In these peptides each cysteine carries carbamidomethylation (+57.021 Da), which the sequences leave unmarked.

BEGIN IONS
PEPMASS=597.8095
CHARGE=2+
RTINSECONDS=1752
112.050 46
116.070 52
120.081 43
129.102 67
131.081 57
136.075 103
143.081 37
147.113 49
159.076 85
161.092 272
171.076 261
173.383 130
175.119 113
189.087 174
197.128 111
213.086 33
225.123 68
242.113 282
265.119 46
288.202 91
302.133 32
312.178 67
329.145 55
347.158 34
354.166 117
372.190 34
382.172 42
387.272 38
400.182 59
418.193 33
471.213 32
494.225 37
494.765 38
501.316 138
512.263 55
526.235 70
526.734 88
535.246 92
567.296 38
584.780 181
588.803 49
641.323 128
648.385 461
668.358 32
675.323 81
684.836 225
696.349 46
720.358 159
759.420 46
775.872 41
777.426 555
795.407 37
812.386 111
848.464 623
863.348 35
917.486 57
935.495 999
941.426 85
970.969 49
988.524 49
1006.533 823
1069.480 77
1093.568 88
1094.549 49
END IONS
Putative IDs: {"TSASAEFNVLR": "very strong"}
Modified residues: none
Elemental formula: C51H83N15O18
Calculated monoisotopic mass: 1193.6041 Da
Cleavages seen: 10 of 10
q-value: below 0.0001
Protein match: Bacterial extracellular solute-binding protein (FEAC_09250, A0A0D8FVB3)
Residues: 288-298
Taxon: Ferrimicrobium acidiphilum
Measured neutral mass: 1193.604 Da
Identified fragments:
175.119  y1
288.202  y2
387.272  y3
501.316  y4
648.385  y5
777.426  y6
848.464  y7
935.495  y8
1006.533  y9
1093.568  y10
189.087  b2
347.158  b4
418.193  b5
759.420  y6-H2O
917.486  y8-H2O
988.524  y9-H2O
494.765  y9-H2O++
171.076  b2-H2O
242.113  b3-H2O
329.145  b4-H2O
400.182  b5-H2O
161.092  a2
588.803  precursor-H2O++
131.081  internal SA-CO
159.076  internal SA
120.081  immonium F

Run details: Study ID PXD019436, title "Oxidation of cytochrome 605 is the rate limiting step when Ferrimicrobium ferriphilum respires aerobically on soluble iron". organism=Ferrimicrobium acidiphilum DSM 19497. Conditions of this sample: strain: DSM 19497; material: cells. Digestion protease: trypsin. Spectra were acquired by HCD fragmentation; the instrument was Orbitrap Fusion.